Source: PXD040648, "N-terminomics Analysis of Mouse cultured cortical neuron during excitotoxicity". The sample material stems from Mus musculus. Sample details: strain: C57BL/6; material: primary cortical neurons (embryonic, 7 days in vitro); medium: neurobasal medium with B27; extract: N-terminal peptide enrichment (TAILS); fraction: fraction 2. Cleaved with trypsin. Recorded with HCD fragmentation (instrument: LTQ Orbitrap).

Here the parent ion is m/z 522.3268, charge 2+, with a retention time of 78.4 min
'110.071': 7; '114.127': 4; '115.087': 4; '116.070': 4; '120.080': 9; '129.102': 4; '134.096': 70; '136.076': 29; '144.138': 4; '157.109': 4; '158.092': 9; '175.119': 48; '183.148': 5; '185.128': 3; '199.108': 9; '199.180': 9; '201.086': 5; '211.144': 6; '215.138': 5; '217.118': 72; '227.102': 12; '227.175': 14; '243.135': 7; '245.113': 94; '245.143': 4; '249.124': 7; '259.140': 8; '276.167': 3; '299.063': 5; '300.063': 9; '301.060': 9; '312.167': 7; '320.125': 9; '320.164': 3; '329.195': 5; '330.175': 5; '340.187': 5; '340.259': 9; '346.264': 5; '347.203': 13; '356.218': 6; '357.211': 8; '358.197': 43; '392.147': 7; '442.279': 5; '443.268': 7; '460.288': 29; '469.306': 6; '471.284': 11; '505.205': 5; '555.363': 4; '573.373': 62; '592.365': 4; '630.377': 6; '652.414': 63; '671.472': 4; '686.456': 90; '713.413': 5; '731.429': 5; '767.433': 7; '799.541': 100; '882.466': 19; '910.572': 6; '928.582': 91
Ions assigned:
mz,ion
799.541,y7
245.113,b2
686.456,y6
217.118,a2
573.373,y5
175.119,y1
358.197,b3
460.288,y4
227.175,int. II
347.203,y3
227.102,b2-H2O
471.284,b4
158.092,y1-NH3
199.180,int. II-CO
340.259,int. III
259.140,y2-NH3
330.175,y3-NH3
442.279,y4-H2O
329.195,y3-H2O
340.187,b3-H2O
555.363,y5-H2O
157.109,y1-H2O
185.128,int. LA
276.167,y2
Peptide matches:
  TE[+14.0157]IIILATR: 40%
  none of these: 60%